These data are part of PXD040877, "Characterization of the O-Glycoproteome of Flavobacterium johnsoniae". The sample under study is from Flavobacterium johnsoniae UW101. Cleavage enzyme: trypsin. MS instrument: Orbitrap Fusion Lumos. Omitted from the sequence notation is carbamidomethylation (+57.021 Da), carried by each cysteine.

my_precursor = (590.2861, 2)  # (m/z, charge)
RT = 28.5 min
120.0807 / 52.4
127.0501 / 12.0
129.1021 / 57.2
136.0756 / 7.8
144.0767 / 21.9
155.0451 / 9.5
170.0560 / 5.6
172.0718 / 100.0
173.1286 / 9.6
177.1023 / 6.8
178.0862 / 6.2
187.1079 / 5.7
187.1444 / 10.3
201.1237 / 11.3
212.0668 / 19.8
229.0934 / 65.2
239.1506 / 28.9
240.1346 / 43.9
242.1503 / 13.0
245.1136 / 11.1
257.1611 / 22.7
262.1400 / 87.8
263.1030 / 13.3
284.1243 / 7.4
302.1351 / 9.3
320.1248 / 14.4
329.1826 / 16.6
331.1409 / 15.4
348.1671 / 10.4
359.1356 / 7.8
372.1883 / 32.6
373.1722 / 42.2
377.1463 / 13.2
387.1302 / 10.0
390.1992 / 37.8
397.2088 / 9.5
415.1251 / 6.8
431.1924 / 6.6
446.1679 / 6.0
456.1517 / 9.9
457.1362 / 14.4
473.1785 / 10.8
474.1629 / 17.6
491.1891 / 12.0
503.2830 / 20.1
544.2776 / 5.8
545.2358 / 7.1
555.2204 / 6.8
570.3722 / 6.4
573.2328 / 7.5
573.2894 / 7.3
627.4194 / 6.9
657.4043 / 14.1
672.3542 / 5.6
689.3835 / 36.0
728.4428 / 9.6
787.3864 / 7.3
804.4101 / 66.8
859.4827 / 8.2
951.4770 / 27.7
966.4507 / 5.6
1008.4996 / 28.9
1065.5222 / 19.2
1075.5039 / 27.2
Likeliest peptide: NGGFDVSIQKD
Estimated confidence: 0.99
Modifications: none
Formula: C50H78N14O19
Matched intensity: 71%
Backbone bonds with an ion: 8 of 10
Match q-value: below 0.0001
Taxon: Flavobacterium johnsoniae
Measured neutral mass: 1178.558 Da
Identified fragments: 262.1400 y2 +KD; 390.1992 y3 +Q; 503.2830 y4 +I; 689.3835 y6 +VS; 804.4101 y7 +D; 951.4770 y8 +F; 1008.4996 y9 +G; 1065.5222 y10 +G; 172.0718 b2 +NG; 229.0934 b3 +G; 491.1891 b5 +FD; 245.1136 y2-NH3; 372.1883 y3-H2O; 373.1722 y3-NH3; 573.2894 y5-NH3; 672.3542 y6-NH3; 787.3864 y7-NH3; 155.0451 b2-NH3; 212.0668 b3-NH3; 359.1356 b4-NH3; 473.1785 b5-H2O; 474.1629 b5-NH3; 573.2328 b6-NH3; 144.0767 a2; 173.1286 int(SI-CO); 187.1079 int(VS); 201.1237 int(SI); 242.1503 int(IQ); 257.1611 int(QK); 263.1030 int(FD); 284.1243 int(DVS-H2O); 302.1351 int(DVS); 320.1248 int(GFD); 329.1826 int(SIQ); 377.1463 int(GGFD); 120.0807 imm(F)